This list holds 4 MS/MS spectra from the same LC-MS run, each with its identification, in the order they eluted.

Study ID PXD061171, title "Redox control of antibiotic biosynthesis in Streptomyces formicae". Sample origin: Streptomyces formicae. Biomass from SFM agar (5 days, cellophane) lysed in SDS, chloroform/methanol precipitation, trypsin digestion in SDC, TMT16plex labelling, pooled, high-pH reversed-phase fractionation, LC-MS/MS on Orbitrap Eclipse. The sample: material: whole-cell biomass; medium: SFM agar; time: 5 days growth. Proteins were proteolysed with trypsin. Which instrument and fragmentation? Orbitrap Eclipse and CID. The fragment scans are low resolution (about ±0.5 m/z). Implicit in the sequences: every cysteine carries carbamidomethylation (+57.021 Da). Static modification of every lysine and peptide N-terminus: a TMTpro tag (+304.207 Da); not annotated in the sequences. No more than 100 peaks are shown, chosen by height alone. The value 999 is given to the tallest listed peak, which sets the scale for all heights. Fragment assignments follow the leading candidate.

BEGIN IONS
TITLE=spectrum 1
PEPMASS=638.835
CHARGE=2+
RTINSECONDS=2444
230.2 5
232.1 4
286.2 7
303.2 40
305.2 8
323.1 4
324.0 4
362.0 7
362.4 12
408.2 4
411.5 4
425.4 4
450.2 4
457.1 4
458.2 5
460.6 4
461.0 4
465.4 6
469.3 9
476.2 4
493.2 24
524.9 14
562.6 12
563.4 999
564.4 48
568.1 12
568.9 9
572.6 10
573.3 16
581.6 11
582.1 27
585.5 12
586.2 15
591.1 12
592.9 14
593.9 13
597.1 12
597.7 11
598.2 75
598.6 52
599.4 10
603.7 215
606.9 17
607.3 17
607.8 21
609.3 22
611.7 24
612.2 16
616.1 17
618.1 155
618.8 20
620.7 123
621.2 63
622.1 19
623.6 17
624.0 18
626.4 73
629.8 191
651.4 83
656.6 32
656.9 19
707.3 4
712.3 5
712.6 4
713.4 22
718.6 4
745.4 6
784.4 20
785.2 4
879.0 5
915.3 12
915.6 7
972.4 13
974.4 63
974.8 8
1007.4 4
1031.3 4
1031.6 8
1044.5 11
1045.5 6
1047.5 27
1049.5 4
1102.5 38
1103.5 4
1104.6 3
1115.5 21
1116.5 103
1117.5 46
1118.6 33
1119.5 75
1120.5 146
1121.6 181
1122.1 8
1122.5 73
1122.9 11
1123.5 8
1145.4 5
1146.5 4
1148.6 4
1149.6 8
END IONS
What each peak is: 303.2 (y3) | 626.4 (y6) | 713.4 (y7) | 493.2 (b2) | 651.4 (b4) | 974.4 (b7) | 1102.5 (b9) | 609.3 (y6-NH3) | 629.8 (prec-H2O++) | 1103.5 (b9 isotope)
ID: GMASPPEGAR (90%)

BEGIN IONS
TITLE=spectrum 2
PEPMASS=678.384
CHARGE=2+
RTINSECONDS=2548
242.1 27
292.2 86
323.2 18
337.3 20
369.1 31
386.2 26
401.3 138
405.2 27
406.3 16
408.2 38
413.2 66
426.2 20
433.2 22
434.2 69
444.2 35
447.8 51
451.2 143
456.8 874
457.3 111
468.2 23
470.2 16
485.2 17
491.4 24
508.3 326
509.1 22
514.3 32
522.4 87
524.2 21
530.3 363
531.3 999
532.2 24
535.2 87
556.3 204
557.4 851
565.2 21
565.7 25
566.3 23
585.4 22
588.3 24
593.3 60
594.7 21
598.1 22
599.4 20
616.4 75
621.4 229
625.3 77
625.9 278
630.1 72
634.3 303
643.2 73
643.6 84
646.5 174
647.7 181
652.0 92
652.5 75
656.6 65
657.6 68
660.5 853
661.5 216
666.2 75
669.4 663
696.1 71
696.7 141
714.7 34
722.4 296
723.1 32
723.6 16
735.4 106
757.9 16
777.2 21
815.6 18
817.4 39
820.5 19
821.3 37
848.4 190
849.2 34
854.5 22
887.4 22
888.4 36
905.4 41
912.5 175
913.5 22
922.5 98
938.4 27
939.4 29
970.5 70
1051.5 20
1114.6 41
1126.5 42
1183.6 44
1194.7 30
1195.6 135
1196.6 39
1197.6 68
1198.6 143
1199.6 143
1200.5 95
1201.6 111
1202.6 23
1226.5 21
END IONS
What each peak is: 386.2 (y4) | 457.3 (y5) | 625.3 (y7) | 722.4 (y8) | 821.3 (y9) | 922.5 (y10) | 434.2 (b1) | 535.2 (b2) | 634.3 (b3) | 970.5 (b7) | 369.1 (y4-NH3) | 616.4 (b3-H2O) | 669.4 (prec-H2O++)
ID: ETVPPAAPGGR (90%)

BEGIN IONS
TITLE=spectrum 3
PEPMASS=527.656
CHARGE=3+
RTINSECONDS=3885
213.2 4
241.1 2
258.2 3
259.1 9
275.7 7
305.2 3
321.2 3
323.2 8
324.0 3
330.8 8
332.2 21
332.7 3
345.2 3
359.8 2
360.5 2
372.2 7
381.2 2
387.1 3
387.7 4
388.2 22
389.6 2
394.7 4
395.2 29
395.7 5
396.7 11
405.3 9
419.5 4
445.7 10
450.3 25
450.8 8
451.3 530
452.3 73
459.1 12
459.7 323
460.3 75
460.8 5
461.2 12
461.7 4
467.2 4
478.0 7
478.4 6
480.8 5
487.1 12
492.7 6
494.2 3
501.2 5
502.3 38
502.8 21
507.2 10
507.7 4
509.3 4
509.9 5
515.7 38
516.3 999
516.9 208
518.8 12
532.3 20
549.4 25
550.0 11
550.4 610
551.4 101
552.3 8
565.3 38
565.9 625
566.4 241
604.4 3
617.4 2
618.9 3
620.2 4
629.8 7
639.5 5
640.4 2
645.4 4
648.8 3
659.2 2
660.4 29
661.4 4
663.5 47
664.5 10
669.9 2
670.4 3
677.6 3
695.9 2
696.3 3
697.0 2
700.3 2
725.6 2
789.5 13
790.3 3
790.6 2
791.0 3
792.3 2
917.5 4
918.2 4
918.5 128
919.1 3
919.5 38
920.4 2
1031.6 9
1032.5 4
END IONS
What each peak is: 451.3 (y1) | 550.4 (y2) | 663.5 (y3) | 332.2 (y3++) | 660.4 (b4) | 395.2 (b5++) | 918.5 (b6) | 459.7 (b6++) | 516.3 (b7++) | 565.9 (b8++) | 551.4 (y2 isotope) | 661.4 (b4 isotope) | 664.5 (y3 isotope)
ID: GGLQEEIVK (99%)

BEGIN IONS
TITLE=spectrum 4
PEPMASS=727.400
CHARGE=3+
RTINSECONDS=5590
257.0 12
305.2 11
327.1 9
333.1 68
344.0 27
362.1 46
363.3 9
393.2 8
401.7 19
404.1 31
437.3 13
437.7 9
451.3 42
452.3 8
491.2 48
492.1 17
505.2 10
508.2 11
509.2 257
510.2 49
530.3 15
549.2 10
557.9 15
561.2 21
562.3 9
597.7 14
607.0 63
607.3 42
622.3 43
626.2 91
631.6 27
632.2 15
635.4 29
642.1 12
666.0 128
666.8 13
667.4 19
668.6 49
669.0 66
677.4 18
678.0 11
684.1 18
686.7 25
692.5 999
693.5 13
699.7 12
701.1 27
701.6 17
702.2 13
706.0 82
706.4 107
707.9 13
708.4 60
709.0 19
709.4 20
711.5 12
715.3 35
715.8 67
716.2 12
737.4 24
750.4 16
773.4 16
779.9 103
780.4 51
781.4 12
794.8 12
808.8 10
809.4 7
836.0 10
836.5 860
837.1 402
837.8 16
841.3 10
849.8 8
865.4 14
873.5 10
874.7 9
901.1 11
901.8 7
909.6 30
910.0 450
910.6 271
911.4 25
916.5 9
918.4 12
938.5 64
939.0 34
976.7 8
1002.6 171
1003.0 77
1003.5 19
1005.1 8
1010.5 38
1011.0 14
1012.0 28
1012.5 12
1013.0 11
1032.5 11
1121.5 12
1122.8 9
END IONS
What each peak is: 362.1 (y4) | 509.2 (y5) | 622.3 (y6) | 737.4 (y7) | 561.2 (y10++) | 666.0 (b10++) | 779.9 (b12++) | 836.5 (b13++) | 910.0 (b14++) | 938.5 (b15++) | 491.2 (y5-H2O) | 1002.6 (b7 or b16++) | 363.3 (y4 isotope) | 492.1 (y5-H2O isotope) | 510.2 (y5 isotope)
ID: AIVTLAEGDRIDIFGQAS (99%)